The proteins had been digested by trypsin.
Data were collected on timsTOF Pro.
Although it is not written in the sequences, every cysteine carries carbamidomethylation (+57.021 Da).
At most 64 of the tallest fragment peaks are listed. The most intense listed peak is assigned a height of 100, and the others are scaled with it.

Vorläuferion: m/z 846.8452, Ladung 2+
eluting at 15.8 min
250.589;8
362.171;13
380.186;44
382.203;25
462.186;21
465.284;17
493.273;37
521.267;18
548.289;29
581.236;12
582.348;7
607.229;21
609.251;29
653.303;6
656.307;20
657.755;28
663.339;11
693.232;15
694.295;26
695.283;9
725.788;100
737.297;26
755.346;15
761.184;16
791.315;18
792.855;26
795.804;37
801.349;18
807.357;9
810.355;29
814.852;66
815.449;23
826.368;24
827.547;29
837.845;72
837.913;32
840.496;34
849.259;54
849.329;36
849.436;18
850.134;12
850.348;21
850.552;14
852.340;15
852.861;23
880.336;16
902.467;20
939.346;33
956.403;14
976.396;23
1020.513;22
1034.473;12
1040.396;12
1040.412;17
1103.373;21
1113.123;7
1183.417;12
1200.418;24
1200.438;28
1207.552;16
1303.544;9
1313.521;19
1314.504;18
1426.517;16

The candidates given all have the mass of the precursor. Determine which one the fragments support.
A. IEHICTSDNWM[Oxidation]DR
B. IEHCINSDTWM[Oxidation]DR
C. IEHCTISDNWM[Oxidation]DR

Best fit: A
Tally of matched b and y ions: 11 for A, 5 for B and 7 for C.

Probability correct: 0.99
Labelled peaks:
737.30 y5
852.34 y6
939.35 y7
1040.41 y8
1200.44 y9
1313.52 y10
725.79 y11(2+)
380.19 b3
493.27 b4
653.30 b5
956.40 b8
1183.42 y9-NH3
814.85 prec-CH4SO(2+)
837.85 prec-H2O(2+)